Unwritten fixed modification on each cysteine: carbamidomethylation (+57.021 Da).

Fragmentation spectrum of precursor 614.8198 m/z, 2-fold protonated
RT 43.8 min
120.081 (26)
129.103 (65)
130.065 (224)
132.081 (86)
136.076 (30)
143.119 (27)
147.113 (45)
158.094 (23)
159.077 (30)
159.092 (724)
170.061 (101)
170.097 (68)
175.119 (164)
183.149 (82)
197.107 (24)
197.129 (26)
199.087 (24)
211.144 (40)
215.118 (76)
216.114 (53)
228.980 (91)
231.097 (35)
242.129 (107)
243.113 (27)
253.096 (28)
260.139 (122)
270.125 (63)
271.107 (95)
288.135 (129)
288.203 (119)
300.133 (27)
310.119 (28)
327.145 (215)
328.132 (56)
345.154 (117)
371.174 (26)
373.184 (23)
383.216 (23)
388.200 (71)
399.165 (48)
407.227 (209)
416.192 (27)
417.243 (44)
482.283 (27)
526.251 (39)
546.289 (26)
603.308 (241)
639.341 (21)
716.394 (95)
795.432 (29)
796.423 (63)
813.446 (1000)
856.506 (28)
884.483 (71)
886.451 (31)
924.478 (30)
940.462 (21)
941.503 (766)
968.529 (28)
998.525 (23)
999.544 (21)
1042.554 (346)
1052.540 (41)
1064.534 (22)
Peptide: WTGAPLGEEIR
Match probability: 0.99
Mods: none
Mass error: +0.2 ppm
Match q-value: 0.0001
Order not fixed by the main ion series: none
Peak annotations: y1 175.119; y2 288.203; y3 417.243; y4 546.289; y5 603.308; y6 716.394; y7 813.446; y7++ 407.227; y8 884.483; y9 941.503; y10 1042.554; b2 288.135; b3 345.154; b4 416.192; y1-NH3 158.094; y7-H2O 795.432; y7-NH3 796.423; y9-NH3 924.478; b2-H2O 270.125; b3-H2O 327.145; a2 260.139; a4 388.200; int(TG) 159.077; int(PL-CO) 183.149; int(PL) 211.144; int(PLGEE) 526.251; W immonium 159.092

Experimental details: Sample conditions: organism: Metallosphaera javensis; material: whole cells; treatment: none (host monoculture). Digestion enzyme: trypsin. Spectra were recorded on Orbitrap Exploris 480 using HCD fragmentation.